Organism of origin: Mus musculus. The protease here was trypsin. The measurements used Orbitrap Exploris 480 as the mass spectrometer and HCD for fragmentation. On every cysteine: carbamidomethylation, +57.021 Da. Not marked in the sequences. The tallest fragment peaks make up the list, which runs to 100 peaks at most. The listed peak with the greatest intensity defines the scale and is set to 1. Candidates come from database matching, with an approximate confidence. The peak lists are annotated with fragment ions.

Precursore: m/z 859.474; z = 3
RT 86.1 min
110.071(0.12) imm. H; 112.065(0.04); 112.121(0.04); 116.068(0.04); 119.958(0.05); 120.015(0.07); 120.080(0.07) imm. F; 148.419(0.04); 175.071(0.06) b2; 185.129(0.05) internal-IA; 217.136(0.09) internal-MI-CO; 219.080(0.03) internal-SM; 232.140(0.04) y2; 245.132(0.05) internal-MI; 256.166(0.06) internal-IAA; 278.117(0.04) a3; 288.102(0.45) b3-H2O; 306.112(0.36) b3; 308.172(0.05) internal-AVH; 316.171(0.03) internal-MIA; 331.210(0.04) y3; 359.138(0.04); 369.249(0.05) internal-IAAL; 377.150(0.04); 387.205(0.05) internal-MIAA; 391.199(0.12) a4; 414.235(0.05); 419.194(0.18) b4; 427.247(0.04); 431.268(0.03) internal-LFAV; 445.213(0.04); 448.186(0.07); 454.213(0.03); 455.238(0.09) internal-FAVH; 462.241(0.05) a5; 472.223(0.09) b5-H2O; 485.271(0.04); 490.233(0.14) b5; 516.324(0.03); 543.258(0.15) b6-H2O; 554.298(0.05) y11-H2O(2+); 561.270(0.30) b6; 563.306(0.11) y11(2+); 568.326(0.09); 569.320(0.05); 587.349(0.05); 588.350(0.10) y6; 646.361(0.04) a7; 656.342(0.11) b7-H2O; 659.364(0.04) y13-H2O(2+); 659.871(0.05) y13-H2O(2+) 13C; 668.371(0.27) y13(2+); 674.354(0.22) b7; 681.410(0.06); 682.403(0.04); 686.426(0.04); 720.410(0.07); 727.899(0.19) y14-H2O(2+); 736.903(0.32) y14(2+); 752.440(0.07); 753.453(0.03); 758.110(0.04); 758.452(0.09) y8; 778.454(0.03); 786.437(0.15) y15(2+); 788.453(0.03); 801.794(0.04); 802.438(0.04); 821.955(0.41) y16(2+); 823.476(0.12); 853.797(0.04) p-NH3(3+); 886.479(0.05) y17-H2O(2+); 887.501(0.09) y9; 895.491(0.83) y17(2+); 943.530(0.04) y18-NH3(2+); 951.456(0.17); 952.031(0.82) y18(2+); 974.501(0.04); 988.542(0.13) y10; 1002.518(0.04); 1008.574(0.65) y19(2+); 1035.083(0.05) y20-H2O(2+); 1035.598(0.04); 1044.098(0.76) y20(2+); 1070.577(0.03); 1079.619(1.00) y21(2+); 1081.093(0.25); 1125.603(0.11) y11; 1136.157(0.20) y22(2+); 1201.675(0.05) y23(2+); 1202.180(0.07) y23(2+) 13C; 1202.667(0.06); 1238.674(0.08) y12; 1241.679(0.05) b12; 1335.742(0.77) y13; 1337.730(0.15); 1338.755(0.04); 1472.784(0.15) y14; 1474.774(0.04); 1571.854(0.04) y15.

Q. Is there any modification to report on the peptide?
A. No, none.

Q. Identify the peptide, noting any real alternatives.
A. SSMIAALLFAVHPIHTEAVTGVVGR
Probability: 99%

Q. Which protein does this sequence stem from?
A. Protein O-mannosyl-transferase TMTC3 (Tmtc3, Q8BRH0), residues 124 to 148.

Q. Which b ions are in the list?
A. b2, b3, b4, b5, b6, b7 and b12.

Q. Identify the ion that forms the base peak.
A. Assignment for m/z 1079.619: y21(2+), i.e. the last 21 residues (AALLFAVHPIHTEAVTGVVGR), charge 2+.